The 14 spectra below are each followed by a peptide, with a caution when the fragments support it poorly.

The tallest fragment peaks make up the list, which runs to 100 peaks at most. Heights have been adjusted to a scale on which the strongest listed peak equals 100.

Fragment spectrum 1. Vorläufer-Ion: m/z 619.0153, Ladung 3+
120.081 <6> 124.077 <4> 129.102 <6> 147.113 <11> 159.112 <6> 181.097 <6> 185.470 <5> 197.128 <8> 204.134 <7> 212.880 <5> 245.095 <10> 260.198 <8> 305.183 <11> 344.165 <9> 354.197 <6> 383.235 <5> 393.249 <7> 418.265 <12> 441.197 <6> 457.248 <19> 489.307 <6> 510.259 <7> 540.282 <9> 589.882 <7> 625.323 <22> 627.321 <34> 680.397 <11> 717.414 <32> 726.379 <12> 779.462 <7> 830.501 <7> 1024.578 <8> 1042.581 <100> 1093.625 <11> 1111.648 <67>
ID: M(ox)PVLTSVPT(-h2o)TLDLALTGK
Posterior probability: 0.45
Runners-up: M(ox)PVLTSVPTT(-h2o)LDLALTGK 0.40
Same sequence; the site is what is uncertain.
Protein match: Trifunctional enzyme subunit alpha, mitochondrial (LOC113493488, A0A7E5VG73)
Taxon: Trichoplusia ni
Neutral mass: 1854.024 Da
Marked peaks for the first candidate: 1111.648: y11, 627.321: b6-H2O, 717.414: y7, 457.248: b4, 726.379: b7-H2O, 418.265: y4, 305.183: y3, 147.113: y1, 680.397: b7-CH4SO, 1093.625: y11-H2O, 245.095: b2, 344.165: b3, 540.282: b5-H2O, 197.128: PV internal, 830.501: y8, 393.249: b4-CH4SO, 204.134: y2, 510.259: PT(-h2o)TLD internal, 489.307: y5, 129.102: y1-H2O, 181.097: b2-CH4SO

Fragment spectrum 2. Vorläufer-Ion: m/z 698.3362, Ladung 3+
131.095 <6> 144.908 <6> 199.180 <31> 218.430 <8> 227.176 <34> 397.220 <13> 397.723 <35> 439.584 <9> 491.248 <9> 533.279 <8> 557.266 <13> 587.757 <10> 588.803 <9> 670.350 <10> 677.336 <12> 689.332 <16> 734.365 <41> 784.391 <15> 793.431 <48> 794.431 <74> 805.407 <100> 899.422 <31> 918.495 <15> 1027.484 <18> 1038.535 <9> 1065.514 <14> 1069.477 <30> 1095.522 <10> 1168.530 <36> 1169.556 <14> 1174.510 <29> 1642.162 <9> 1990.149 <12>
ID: GREVDINDQM(ox)IAGSVNTEK selected as M+1
Posterior probability: 0.99
Calculated monoisotopic mass: 2090.9902 Da
Protein match: Uncharacterized protein LOC113503515 (LOC113503515, A0A7E5WKM9)
Taxon: Trichoplusia ni
Neutral mass: 2091.987 Da (M+1 peak)
Marked peaks: 805.407: y8, 734.365: y7, 899.422: b8, 1174.510: b10, 1027.484: b9, 918.495: y9, 784.391: b7, 1065.514: y10, 557.266: b5, 677.336: y6, 670.350: b6, 587.757: b10²⁺, 491.248: y4

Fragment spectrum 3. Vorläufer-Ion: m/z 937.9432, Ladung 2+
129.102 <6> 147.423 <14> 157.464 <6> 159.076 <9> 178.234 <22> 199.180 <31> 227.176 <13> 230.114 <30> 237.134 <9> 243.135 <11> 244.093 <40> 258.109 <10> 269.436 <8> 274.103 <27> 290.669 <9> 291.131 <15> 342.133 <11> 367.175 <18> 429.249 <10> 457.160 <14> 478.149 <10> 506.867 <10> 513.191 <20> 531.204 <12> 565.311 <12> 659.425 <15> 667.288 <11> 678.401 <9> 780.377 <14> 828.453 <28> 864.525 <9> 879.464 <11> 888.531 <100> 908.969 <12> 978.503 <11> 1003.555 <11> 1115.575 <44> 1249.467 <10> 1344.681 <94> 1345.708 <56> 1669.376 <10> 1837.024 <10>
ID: SADQEPEDDPLLVVHPN
Posterior probability: 0.99
Calculated monoisotopic mass: 1873.8694 Da
Protein match: DNA replication licensing factor MCM6 (LOC113495298, A0A7E5VN70)
Taxon: Trichoplusia ni
Neutral mass: 1873.872 Da
Peptide ends: one end was not made by the enzyme
Marked peaks: 888.531: y8, 1344.681: y12, 244.093: DQ internal, 199.180: LL-CO internal, 230.114: y2, 274.103: b3, 513.191: b5-H2O, 367.175: y3, 659.425: PLLVVH internal, 457.160: PEDD internal, 227.176: LL internal, 565.311: y5, 531.204: b5, 1003.555: y9, 342.133: PED internal, 258.109: QE internal, 678.401: y6, 237.134: VH internal, 159.076: b2

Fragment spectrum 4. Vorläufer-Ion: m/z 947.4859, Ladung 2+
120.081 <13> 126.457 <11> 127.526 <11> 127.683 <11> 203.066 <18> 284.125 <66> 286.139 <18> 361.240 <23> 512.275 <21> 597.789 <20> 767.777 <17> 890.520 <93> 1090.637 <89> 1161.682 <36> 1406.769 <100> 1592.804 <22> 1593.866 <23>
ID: DSVN(deam)AGSTATVTVETVLTK
Posterior probability: 0.90
Calculated monoisotopic mass: 1892.9579 Da
Protein match: Dolichyl-diphosphooligosaccharide--protein glycosyltransferase subunit 1 (LOC113496782, A0A7E5VU81)
Taxon: Trichoplusia ni
Neutral mass: 1892.957 Da
Marked peaks: 1406.769: y14, 890.520: y8, 1090.637: y10, 284.125: b3-H2O, 1161.682: y11, 361.240: y3, 286.139: VN(deam)A internal, 203.066: b2

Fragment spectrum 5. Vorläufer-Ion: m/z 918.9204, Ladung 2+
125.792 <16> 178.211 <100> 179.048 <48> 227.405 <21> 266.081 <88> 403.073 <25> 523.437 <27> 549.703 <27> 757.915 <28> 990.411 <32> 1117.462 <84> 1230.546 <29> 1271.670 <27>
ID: LPDYPC(cam)QDQIVQLSC(cam) selected as M+1
Posterior probability: 0.90
Calculated monoisotopic mass: 1834.8230 Da
Protein match: NAD(P)H-hydrate epimerase (LOC113495245, A0A7E5VMY5)
Taxon: Trichoplusia ni
Neutral mass: 1835.826 Da (M+1 peak)
Marked peaks: 266.081: y2, 1117.462: b9, 179.048: y1, 1230.546: b10

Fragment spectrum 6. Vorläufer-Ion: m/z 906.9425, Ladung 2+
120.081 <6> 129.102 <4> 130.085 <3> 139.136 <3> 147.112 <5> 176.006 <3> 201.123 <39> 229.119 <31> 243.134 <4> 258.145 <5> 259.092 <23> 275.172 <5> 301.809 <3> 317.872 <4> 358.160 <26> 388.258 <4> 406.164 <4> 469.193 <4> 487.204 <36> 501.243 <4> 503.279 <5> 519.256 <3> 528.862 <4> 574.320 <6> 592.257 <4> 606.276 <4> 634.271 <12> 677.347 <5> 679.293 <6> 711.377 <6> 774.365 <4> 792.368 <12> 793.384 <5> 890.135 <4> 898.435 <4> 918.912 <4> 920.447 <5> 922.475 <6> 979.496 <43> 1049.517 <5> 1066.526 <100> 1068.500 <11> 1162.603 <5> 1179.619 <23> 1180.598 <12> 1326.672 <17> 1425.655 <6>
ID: DLEEFISGPNHADIQK
Posterior probability: 0.99
Calculated monoisotopic mass: 1811.8690 Da
Neutral mass: 1811.870 Da
Peptide ends: one end was not made by the enzyme
Marked peaks: 1066.526: y10, 979.496: y9, 201.123: a2, 487.204: b4, 229.119: b2, 358.160: b3, 259.092: EE internal, 1179.619: y11, 1326.672: y12, 634.271: b5, 922.475: y8, 574.320: y5, 711.377: y6, 120.081: imm. F, 503.279: y4, 147.112: y1, 258.145: y2-NH3, 275.172: y2, 469.193: b4-H2O, 129.102: y1-H2O, 898.435: precursor-NH3²⁺, 388.258: y3, 406.164: EEF internal, 243.134: LE internal, 606.276: a5, 130.085: y1-NH3

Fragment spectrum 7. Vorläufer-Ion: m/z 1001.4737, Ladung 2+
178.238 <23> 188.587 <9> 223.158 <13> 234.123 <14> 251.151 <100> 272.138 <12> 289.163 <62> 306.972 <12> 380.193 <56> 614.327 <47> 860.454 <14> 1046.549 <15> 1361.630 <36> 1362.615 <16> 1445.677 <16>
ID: LHELM(ox)GEEADVFPIDNR selected as M+1
Posterior probability: 0.90
Calculated monoisotopic mass: 1999.9309 Da
Protein match: Myosin heavy chain 95F isoform X1 (LOC113500466, A0A7E5W9C5)
Taxon: Trichoplusia ni
Neutral mass: 2000.933 Da (M+1 peak)
Marked peaks: 251.151: b2, 289.163: y2, 380.193: b3, 614.327: y5, 1361.630: y12, 223.158: a2, 272.138: y2-NH3

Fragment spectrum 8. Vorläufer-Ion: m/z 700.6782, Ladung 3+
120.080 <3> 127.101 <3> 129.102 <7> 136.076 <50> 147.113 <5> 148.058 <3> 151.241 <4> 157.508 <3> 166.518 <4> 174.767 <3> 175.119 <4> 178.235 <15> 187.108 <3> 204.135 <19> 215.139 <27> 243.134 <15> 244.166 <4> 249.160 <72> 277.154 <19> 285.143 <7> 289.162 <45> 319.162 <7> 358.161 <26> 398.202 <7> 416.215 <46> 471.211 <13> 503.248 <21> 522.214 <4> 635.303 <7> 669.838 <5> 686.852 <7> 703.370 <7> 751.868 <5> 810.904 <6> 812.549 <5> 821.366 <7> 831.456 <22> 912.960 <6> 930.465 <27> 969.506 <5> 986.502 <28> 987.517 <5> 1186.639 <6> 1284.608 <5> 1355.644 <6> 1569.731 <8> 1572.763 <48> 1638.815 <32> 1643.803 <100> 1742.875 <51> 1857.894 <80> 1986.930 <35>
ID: LEDVAAELEEQRELAN(deam)NR
Posterior probability: 0.70
Neutral mass: 2099.013 Da
Marked peaks: 1643.803: y14, 1857.894: y16, 1742.875: y15, 1572.763: y13, 289.162: y2, 1986.930: y17, 215.139: a2, 358.161: b3, 243.134: b2, 686.852: y11²⁺, 1355.644: y11-NH3, 175.119: y1

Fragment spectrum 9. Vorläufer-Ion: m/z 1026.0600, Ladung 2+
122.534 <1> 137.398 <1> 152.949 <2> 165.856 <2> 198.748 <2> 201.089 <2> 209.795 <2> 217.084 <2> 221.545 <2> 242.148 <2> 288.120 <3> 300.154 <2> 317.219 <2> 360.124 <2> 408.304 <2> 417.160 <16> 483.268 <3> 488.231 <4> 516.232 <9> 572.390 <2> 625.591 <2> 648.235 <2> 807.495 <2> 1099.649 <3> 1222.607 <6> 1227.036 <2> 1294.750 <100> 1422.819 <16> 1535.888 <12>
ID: TDAEVLQPVATTTIKPNPR
Posterior probability: 0.90
Calculated monoisotopic mass: 2050.1059 Da
Protein match: Condensin complex subunit 3 (LOC113502750, A0A7E5WHQ5)
Taxon: Trichoplusia ni
Neutral mass: 2050.105 Da
Peptide ends: one end was not made by the enzyme
Marked peaks: 1294.750: y12, 1422.819: y13, 417.160: b4, 1535.888: y14, 516.232: b5, 288.120: b3, 483.268: y4, 300.154: AEV internal, 807.495: y7-H2O, 217.084: b2, 201.089: AE internal

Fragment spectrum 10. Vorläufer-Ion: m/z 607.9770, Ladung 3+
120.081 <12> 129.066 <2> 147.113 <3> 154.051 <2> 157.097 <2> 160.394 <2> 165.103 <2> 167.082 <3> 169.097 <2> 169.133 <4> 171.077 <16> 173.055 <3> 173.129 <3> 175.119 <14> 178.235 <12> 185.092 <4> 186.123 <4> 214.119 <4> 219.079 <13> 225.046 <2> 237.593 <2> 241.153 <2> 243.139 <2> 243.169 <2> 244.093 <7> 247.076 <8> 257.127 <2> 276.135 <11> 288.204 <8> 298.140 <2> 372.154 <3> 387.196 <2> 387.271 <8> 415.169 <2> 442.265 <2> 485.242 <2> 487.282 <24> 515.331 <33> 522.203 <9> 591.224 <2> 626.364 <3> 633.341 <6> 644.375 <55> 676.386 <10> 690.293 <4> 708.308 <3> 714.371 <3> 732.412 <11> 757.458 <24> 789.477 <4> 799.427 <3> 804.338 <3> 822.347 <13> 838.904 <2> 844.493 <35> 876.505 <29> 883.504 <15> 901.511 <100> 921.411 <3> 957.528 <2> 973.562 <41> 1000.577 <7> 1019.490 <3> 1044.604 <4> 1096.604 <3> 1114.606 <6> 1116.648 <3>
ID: N(deam)MFQSVNVGSLEQVIR
Posterior probability: 0.99
Calculated monoisotopic mass: 1820.9091 Da
Neutral mass: 1820.909 Da
Marked peaks: 901.511: y8, 644.375: y5, 844.493: y7, 515.331: y4, 757.458: y6, 883.504: y8-H2O, 175.119: y1, 822.347: b7, 219.079: a2, 120.081: imm. F, 276.135: FQ internal, 522.203: b4, 288.204: y2, 247.076: b2, 387.271: y3, 1000.577: y9, 214.119: VN internal, 690.293: b6-H2O, 186.123: VN-CO internal, 1096.604: y10-H2O, 921.411: b8, 626.364: y5-H2O, 804.338: b7-H2O, 708.308: b6, 157.097: VG internal, 591.224: b5-H2O

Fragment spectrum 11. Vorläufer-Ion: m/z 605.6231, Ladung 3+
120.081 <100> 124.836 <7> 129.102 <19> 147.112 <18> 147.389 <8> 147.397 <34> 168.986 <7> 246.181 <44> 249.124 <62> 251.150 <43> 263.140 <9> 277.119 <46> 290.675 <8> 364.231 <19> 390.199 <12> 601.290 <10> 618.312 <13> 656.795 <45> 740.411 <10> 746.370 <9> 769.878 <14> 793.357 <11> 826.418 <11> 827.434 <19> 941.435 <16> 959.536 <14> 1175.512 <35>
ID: FELLHGN(deam)EQQQEDVK
Posterior probability: 0.95
Calculated monoisotopic mass: 1813.8483 Da
Neutral mass: 1813.847 Da
Marked peaks: 120.081: imm. F, 249.124: a2, 277.119: b2, 656.795: y11²⁺, 246.181: y2, 251.150: LH internal, 1175.512: y10, 129.102: y1-H2O, 147.112: y1, 941.435: b8, 769.878: y13²⁺, 618.312: y5, 390.199: b3, 601.290: y5-NH3, 746.370: y6

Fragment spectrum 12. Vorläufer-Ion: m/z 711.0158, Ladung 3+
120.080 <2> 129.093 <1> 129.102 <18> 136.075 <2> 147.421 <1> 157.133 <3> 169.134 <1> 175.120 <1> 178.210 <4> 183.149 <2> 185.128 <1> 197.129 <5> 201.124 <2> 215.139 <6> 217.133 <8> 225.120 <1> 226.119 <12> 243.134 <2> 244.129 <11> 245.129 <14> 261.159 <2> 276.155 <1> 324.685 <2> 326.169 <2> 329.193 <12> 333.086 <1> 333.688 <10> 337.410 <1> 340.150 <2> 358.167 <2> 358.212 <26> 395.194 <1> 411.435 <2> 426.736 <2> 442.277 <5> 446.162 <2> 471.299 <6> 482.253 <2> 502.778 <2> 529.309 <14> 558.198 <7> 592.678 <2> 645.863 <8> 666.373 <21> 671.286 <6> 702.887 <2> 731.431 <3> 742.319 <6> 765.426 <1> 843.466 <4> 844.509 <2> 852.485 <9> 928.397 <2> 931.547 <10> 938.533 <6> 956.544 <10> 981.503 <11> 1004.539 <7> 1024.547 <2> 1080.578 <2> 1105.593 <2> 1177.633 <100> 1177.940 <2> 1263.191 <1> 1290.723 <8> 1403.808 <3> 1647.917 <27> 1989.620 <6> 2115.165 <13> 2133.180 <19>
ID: HSSMDLAAN(deam)GNTSITQLLEK
Posterior probability: 0.85
Calculated monoisotopic mass: 2130.0263 Da
Neutral mass: 2130.026 Da
Marked peaks: 129.102: y1-H2O, 931.547: y8, 558.198: b5, 671.286: b6, 742.319: b7, 731.431: y6, 844.509: y7, 276.155: y2

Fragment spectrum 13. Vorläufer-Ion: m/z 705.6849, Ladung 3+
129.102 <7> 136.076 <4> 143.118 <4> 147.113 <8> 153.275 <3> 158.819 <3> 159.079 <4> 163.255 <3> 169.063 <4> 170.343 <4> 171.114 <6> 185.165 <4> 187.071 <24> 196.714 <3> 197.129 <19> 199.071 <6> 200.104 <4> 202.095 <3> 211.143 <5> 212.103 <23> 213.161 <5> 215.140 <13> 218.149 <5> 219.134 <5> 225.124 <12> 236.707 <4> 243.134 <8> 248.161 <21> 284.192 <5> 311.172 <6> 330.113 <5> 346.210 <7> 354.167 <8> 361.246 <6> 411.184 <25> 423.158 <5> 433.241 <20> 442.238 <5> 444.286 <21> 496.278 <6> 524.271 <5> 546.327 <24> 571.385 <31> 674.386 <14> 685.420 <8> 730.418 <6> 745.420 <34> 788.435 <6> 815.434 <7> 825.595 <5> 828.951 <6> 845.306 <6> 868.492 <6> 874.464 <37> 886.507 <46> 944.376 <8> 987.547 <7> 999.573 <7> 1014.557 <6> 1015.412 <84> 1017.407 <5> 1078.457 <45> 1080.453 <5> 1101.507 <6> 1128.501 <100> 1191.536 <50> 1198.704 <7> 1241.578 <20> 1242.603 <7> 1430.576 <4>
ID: TN(-nh3)MEDDRVAILEAQLSQAK
Posterior probability: 0.70
Neutral mass: 2114.033 Da
Marked peaks: 1128.501: b10, 1015.412: b9, 874.464: y8, 745.420: y7, 546.327: y5, 433.241: y4, 1241.578: b11, 674.386: y6, 215.140: LE-CO internal, 225.124: LE-H2O internal, 147.113: y1, 243.134: LE internal, 944.376: b8, 987.547: y9, 129.102: y1-H2O, 346.210: y3, 199.071: b2, 171.114: VA internal, 845.306: b7, 828.951: y15²⁺, 423.158: b7²⁺, 442.238: DRVA internal, 218.149: y2, 330.113: b3, 200.104: AQ internal, 143.118: VA-CO internal

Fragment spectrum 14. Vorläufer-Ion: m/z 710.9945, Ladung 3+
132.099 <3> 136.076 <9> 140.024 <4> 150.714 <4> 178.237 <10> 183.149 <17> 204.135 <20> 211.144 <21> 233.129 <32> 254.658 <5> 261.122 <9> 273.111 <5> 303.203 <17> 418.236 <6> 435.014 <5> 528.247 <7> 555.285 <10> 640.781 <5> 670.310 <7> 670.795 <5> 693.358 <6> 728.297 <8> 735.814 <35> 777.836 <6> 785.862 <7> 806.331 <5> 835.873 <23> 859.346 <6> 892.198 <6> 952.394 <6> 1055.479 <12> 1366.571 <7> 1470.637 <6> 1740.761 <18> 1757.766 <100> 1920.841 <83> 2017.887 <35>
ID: LPYSTVGENN(deam)GRGDDHDVGK
Posterior probability: 0.95
Calculated monoisotopic mass: 2129.9614 Da
Protein match: Triple functional domain protein isoform X1 (LOC113504138, A0A7E5WN24)
Taxon: Trichoplusia ni
Neutral mass: 2129.962 Da
Marked peaks: 1757.766: y17, 1920.841: y18, 735.814: y14²⁺, 2017.887: y19, 233.129: PY-CO internal, 835.873: y16²⁺, 211.144: b2, 204.135: y2, 303.203: y3, 183.149: a2, 1055.479: y10, 555.285: y5, 136.076: imm. Y, 261.122: PY internal, 670.310: y6, 528.247: y10²⁺

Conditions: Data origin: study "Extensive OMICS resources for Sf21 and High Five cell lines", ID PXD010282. Species in the dataset: Spodoptera frugiperda and Trichoplusia ni. Enzyme: trypsin. These are deconvoluted peaks, so an ion of higher charge, the precursor included, can appear at its 1+ m/z.